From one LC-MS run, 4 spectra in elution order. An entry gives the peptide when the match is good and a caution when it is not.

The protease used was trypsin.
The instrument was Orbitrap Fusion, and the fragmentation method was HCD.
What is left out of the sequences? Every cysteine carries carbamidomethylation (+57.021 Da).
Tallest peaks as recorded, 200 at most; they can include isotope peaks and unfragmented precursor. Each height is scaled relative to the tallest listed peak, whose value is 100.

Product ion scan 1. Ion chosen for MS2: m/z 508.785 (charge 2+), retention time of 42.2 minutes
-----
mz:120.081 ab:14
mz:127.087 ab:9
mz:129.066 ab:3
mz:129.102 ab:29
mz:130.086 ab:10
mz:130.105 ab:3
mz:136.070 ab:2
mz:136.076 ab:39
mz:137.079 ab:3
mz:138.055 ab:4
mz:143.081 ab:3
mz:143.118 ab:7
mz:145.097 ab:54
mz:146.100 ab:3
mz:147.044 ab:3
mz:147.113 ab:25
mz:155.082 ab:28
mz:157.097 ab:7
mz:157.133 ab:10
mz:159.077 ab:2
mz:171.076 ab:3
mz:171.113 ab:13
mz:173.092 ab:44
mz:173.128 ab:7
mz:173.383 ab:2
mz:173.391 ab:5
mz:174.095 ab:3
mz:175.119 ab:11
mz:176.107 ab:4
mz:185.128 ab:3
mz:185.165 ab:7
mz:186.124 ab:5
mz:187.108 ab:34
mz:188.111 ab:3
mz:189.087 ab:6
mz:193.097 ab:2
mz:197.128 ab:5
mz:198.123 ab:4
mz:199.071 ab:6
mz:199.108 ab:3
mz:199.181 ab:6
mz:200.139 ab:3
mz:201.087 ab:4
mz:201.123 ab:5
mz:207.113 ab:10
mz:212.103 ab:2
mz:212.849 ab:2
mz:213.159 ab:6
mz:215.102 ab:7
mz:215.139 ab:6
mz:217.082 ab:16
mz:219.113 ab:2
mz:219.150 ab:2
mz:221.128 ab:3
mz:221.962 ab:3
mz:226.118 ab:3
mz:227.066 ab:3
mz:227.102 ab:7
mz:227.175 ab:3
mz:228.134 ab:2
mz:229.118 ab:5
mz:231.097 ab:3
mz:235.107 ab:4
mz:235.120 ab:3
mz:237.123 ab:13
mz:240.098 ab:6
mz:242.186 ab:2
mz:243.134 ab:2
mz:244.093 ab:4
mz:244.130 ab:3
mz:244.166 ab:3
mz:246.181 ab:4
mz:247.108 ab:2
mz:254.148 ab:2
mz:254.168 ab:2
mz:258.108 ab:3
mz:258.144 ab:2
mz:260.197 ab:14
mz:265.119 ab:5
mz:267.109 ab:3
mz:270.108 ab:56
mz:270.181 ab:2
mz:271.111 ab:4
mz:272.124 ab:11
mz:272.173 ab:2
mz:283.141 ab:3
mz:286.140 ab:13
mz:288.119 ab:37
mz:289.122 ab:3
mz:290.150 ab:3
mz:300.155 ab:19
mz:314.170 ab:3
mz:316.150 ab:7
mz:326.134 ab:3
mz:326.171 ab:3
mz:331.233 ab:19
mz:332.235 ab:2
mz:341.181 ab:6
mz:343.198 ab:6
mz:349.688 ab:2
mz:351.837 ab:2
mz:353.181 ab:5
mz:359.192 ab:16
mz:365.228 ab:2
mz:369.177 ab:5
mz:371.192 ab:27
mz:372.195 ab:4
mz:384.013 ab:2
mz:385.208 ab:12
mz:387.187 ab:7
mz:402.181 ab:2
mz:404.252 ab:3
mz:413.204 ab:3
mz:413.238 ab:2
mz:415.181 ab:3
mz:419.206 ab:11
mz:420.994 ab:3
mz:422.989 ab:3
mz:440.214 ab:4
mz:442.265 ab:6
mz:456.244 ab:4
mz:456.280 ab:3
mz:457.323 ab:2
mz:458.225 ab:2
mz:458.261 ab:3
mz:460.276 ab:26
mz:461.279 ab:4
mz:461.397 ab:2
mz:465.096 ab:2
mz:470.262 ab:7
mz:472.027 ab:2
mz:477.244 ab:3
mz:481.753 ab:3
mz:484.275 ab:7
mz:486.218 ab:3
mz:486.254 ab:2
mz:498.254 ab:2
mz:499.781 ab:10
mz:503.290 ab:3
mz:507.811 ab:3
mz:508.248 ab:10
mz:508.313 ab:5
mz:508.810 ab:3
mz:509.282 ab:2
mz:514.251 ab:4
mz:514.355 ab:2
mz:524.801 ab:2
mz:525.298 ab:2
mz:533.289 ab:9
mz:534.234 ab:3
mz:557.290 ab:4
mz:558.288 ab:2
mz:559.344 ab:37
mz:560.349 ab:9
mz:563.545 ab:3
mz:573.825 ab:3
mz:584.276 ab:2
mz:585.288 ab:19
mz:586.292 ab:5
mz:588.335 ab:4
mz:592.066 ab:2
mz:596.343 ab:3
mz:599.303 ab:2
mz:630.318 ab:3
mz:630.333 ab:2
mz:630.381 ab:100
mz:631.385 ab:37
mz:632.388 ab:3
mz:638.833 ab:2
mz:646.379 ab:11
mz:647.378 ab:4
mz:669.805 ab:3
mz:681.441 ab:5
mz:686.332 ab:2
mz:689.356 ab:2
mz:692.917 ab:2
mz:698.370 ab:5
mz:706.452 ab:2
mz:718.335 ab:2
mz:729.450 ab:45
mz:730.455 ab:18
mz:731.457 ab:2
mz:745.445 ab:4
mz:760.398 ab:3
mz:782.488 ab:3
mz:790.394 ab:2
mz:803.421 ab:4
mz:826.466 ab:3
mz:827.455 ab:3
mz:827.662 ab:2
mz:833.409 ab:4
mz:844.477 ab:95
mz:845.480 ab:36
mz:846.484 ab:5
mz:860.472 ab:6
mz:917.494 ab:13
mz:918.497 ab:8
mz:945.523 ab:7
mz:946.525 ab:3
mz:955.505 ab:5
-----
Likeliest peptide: ESAAVDLALK - 80%; alternatively another sequence or form - 20%
Assignments: 129.102: y1-H2O | 130.086: y1-NH3 | 130.105: y1-H2O isotope | 147.113: y1 | 189.087: a2 | 199.071: b2-H2O | 217.082: b2 | 242.186: y2-H2O | 260.197: y2 | 270.108: b3-H2O | 271.111: b3-H2O isotope | 286.140: int(AVD) | 288.119: b3 | 289.122: b3 isotope | 300.155: int(DLA) | 331.233: y3 | 332.235: y3 isotope | 365.228: y7++ | 413.238: int(DLAL) | 440.214: b5-H2O | 458.225: b5 | 499.781: prec-H2O++ | 559.344: y5 | 560.349: y5 isotope | 686.332: b7 | 729.450: y7 | 730.455: y7 isotope | 731.457: y7 2nd isotope

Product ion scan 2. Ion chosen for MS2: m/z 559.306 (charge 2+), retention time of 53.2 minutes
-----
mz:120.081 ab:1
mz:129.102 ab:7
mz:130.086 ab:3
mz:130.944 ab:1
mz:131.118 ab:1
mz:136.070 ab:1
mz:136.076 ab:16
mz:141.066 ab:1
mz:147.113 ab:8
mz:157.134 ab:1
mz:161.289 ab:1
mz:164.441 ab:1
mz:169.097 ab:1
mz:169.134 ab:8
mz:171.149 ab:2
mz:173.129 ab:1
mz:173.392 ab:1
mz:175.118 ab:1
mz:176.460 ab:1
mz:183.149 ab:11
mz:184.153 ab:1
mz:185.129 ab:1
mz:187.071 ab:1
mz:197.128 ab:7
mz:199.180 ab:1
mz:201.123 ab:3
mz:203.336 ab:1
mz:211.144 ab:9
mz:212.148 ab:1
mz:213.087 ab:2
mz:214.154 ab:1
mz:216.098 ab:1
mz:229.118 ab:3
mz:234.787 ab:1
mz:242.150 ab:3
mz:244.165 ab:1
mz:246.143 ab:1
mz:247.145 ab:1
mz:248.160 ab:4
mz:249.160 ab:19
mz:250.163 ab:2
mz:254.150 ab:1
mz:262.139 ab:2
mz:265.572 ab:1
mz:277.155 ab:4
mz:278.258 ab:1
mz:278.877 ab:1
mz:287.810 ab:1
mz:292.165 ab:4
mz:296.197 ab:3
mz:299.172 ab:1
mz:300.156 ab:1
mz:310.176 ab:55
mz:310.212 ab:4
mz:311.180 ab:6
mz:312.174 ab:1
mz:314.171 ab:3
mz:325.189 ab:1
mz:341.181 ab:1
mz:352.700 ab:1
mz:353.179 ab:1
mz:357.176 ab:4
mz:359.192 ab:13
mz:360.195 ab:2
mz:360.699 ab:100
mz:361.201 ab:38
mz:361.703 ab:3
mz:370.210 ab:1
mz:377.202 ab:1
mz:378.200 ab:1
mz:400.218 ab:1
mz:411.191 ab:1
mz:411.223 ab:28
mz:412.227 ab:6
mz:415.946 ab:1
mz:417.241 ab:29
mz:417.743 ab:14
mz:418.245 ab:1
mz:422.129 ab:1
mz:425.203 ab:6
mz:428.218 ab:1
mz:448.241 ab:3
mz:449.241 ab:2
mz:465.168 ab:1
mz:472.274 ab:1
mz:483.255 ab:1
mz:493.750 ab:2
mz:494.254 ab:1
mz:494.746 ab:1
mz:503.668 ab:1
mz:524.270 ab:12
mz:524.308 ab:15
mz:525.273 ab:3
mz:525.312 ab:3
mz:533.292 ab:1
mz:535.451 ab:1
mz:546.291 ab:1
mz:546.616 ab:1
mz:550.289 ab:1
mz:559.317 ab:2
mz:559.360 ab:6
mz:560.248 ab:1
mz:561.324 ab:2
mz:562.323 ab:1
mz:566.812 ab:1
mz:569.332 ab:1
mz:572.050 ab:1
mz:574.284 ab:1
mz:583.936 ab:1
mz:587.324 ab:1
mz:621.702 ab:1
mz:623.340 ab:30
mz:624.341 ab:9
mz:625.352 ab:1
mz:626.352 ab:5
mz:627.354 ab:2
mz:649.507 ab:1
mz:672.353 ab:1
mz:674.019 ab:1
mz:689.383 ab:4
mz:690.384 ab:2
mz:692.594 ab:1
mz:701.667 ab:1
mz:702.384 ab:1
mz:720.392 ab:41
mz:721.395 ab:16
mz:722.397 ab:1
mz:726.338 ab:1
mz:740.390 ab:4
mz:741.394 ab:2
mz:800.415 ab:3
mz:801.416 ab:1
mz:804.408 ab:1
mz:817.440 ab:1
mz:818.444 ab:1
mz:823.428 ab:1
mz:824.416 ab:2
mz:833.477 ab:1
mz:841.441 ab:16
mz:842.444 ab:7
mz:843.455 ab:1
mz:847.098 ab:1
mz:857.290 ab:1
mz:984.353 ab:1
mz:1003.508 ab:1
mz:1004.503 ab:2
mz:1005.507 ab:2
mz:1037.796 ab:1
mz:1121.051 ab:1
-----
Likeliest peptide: ADLQQIAETK via the M+1 peak - 90%
Monoisotopic mass: 1115.5823 Da | Matched intensity: 10% | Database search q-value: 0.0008
Assignments: 129.102: y1-H2O | 130.086: y1-NH3 | 147.113: y1 | 187.071: b2 | 248.160: y2 | 300.156: b3 | 359.192: y3-H2O | 360.195: y3-H2O isotope | 377.202: y3 | 400.218: y7-H2O++ | 411.191: b4-NH3 | 428.218: b4 | 448.241: y4 | 449.241: y4 isotope | 550.289: prec-NH3++ | 561.324: y5 | 562.323: y5 isotope | 672.353: y6-NH3 | 689.383: y6 | 690.384: y6 isotope | 740.390: b7 | 741.394: b7 isotope | 800.415: y7-NH3 | 801.416: y7-NH3 isotope | 817.440: y7 | 818.444: y7 isotope

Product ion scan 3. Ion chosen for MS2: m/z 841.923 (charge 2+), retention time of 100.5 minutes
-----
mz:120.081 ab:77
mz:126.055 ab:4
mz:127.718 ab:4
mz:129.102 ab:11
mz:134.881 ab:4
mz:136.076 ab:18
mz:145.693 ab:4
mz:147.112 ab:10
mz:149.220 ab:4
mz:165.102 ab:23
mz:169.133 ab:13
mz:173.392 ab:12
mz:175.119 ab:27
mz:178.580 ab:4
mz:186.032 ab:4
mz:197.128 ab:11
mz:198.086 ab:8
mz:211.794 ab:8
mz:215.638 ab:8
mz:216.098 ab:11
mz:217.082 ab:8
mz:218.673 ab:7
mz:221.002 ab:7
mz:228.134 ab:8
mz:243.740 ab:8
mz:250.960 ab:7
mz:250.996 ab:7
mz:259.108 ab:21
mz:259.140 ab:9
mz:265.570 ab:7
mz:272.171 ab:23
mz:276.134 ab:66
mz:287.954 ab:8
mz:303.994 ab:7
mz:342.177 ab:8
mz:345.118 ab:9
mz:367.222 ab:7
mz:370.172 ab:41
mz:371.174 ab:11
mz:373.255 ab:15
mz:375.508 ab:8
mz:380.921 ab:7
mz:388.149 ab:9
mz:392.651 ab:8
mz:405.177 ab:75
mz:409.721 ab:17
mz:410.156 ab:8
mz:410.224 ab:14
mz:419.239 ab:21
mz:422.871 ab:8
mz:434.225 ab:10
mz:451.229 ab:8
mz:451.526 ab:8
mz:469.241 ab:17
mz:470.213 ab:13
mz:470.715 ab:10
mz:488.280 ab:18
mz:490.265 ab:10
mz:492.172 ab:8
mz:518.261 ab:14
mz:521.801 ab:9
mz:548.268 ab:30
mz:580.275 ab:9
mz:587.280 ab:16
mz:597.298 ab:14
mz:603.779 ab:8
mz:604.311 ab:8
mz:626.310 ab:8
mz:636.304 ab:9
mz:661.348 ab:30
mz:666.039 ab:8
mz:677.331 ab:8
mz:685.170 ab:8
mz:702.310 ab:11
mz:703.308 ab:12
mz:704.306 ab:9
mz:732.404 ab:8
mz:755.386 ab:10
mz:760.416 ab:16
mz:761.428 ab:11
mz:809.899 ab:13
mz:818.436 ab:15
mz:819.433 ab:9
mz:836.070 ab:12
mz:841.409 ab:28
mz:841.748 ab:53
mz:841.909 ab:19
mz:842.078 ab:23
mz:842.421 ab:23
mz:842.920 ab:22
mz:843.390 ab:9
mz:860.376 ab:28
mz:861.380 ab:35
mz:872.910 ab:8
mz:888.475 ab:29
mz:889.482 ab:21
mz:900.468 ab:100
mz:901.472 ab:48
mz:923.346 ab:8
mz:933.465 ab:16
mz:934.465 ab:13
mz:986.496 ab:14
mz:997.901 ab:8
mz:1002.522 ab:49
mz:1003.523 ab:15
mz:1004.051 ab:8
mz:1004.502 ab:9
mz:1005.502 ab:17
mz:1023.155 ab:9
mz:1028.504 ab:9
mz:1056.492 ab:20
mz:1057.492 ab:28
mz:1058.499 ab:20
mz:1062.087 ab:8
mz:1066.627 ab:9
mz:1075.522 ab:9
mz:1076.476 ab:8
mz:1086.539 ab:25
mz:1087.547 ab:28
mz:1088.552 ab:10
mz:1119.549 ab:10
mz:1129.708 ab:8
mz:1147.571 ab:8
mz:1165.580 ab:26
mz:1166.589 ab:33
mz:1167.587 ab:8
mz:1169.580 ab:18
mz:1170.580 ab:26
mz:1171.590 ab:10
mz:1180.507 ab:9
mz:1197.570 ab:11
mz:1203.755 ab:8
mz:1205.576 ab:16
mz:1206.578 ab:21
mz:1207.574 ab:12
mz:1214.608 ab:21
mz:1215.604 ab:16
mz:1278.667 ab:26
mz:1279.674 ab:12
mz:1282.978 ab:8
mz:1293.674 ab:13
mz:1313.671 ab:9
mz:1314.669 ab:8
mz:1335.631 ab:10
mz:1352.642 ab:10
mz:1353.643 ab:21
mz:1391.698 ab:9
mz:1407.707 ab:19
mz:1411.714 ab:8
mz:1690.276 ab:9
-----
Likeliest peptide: FQELGLEKGW[Trp->Kynurenin]GDTAK - 25%; alternatively another sequence or form - 75%
Assignments: 120.081: imm F | 129.102: y1-H2O | 147.112: y1 | 259.108: b2-NH3 | 276.134: b2 | 388.149: b3-NH3 | 405.177: b3 | 434.225: y4 | 490.265: a4 | 518.261: b4 | 1002.522: b9 | 1003.523: b9 isotope | 1147.571: y11-H2O | 1165.580: y11 | 1166.589: y11 isotope | 1167.587: y11 2nd isotope | 1278.667: y12 | 1279.674: y12 isotope | 1407.707: y13

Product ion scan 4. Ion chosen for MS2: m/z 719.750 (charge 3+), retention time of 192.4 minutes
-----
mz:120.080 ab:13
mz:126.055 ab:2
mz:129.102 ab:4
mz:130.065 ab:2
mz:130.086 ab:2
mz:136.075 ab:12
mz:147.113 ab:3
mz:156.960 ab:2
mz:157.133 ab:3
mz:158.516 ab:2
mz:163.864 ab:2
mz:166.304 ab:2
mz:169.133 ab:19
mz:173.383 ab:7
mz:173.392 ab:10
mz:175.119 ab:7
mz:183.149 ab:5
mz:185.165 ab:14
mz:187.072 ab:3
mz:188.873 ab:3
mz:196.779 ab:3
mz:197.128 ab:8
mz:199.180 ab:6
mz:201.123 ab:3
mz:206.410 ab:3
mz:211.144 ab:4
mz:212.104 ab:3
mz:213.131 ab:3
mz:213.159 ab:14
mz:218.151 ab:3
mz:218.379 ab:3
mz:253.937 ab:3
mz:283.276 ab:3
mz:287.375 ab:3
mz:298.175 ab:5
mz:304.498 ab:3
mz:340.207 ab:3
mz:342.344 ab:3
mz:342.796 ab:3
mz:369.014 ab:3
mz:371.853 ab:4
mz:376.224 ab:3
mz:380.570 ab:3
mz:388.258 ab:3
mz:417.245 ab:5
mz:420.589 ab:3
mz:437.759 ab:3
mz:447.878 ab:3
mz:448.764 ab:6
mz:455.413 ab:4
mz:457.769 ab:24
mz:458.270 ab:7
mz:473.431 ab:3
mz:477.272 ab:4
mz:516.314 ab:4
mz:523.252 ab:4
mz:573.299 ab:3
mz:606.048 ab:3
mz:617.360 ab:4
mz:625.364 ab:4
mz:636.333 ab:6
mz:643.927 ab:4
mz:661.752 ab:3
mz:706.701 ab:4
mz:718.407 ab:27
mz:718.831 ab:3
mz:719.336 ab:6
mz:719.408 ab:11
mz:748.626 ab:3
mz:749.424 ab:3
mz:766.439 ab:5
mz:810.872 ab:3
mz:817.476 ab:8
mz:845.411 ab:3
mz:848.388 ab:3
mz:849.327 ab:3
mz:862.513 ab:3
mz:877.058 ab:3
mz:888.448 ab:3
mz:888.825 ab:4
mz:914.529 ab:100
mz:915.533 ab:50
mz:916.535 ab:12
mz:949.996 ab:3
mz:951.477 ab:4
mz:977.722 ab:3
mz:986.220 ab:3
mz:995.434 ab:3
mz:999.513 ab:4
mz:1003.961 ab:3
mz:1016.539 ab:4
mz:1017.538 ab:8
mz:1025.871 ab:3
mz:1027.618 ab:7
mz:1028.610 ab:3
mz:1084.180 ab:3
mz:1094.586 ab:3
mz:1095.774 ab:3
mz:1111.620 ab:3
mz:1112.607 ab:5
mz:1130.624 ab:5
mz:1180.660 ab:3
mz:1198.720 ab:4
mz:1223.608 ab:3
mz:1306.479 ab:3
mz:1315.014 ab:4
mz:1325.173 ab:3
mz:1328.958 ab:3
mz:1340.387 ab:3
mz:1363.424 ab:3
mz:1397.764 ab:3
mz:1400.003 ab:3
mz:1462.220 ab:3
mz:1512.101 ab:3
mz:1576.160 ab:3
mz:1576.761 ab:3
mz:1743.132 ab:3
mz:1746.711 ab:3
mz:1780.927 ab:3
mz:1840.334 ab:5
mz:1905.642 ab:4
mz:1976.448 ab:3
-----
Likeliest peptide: LVYTPLNGTGLIPVTTVLER via the M+1 peak - 98%
Monoisotopic mass: 2155.2253 Da | Matched intensity: 49% | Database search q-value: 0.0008
Assignments: 136.075: imm Y | 169.133: int(PV-CO) | 175.119: y1 | 183.149: int(PL-CO) | 185.165: a2 | 197.128: int(PV) | 201.123: int(VT) | 211.144: int(PL) | 213.159: b2 | 298.175: int(PVT) | 376.224: b3 | 417.245: y3 | 448.764: y8-H2O++ | 457.769: y8++ | 458.270: y8++ isotope | 477.272: b4 | 516.314: y4 | 617.360: y5 | 817.476: y7 | 914.529: y8 | 915.533: y8 isotope | 916.535: y8 2nd isotope | 999.513: b10-NH3 | 1016.539: b10 | 1017.538: b10 isotope | 1027.618: y9 | 1111.620: b11-H2O | 1112.607: b11-NH3